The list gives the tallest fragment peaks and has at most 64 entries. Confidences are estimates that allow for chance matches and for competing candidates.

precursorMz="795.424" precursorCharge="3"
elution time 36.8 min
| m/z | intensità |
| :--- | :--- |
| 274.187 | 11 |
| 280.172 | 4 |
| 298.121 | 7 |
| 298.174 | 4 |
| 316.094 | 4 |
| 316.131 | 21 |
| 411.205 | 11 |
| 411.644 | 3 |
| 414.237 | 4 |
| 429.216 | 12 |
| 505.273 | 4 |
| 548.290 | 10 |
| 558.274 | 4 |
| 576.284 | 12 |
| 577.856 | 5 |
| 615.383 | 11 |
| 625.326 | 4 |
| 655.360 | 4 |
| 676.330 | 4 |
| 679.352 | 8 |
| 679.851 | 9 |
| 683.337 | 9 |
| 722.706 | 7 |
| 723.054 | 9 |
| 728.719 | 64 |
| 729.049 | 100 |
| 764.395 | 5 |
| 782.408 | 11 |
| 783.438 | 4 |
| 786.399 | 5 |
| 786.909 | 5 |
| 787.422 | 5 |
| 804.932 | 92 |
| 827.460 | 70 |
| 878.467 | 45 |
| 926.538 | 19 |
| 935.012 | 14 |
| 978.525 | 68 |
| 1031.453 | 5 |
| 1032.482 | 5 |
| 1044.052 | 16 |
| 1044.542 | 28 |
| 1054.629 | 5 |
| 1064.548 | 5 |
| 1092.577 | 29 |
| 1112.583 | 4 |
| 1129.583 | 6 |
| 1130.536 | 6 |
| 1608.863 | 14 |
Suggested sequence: SLPMSLFPQDDVKVPDVLEVR (confidence 0.99)
Modifications: none
Chemical formula: C107H174N26O33S
Share of listed intensity explained: 79%
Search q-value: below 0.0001
Species: Myxococcus xanthus
Measured neutral mass: 2383.250 Da
Order taken from the database: S1-L2, P8-V12, P15-D16, V17-E19, V20-R21
Peaks accounted for: 274.187 is y2; 298.121 is int. PMS-H2O; 298.174 is b3; 316.131 is int. PMS; 411.205 is b4-H2O; 414.237 is y7(2+); 429.216 is b4; 576.284 is int. PMSLF; 615.383 is y5; 683.337 is int. PQDDVK; 728.719 is y19(3+); 729.049 is y19(3+)+i; 804.932 is y14(2+); 827.460 is y7; 878.467 is y15(2+); 926.538 is y8; 935.012 is y16(2+); 978.525 is y17(2+); 1044.052 is y18(2+); 1054.629 is y9; 1092.577 is y19(2+); 1608.863 is y14

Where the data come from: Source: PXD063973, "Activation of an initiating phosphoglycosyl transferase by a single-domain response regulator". Taxonomy: Myxococcus xanthus DK 1622. Experimental condition: strain: DK1622 background; material: cells. Cleaved with trypsin. Setup: Orbitrap Exploris 480, HCD.